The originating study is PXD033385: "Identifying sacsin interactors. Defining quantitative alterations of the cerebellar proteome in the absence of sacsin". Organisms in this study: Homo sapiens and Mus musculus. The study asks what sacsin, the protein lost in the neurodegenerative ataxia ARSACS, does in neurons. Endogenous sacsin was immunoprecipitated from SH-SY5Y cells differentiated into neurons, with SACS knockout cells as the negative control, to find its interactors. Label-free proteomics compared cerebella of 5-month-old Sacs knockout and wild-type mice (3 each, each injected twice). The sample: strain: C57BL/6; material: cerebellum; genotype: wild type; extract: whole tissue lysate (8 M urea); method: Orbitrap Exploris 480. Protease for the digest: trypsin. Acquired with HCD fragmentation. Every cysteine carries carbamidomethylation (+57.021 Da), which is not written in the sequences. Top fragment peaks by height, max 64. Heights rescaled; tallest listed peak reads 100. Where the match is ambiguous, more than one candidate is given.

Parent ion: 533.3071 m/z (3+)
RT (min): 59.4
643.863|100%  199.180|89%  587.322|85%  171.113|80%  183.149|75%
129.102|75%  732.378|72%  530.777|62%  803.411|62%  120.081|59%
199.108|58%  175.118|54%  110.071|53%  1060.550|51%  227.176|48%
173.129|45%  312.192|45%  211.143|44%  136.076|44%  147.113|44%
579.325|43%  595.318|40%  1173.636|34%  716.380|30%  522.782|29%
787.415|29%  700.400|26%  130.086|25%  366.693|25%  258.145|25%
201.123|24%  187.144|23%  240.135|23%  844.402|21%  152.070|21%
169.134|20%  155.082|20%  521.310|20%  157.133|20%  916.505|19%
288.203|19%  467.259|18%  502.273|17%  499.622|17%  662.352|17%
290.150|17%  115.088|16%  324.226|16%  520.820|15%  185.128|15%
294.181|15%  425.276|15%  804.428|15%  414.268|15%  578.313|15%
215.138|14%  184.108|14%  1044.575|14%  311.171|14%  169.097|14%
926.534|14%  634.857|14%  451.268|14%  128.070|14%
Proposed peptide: TPILLGSLAH[Oxidation]QIYR (medium, 70%)
Precursor neutral mass: 1596.899 Da
Assigned peaks: 110.07 (H immonium) | 136.08 (Y immonium) | 157.13 (internal LA-CO) | 171.11 (a2) | 173.13 (internal SL-CO) | 175.12 (y1) | 183.15 (internal PI-CO) | 185.13 (internal LA) | 199.11 (b2) | 199.18 (internal IL-CO) | 201.12 (internal SL) | 211.14 (internal PI) | 227.18 (internal IL) | 240.14 (internal LGS-H2O) | 258.15 (internal LGS) | 294.18 (b3-H2O) | 312.19 (b3) | 324.23 (internal PIL) | 366.69 (y5²⁺) | 425.28 (b4) | 451.27 (y3) | 499.62 (y13³⁺) | 502.27 (y8²⁺) | 530.78 (y9²⁺) | 578.31 (y10-H2O²⁺) | 579.33 (y4) | 587.32 (y10²⁺) | 634.86 (y11-H2O²⁺) | 643.86 (y11²⁺) | 700.40 (y12²⁺) | 732.38 (y5) | 803.41 (y6) | 916.51 (y7) | 1060.55 (y9) | 1173.64 (y10)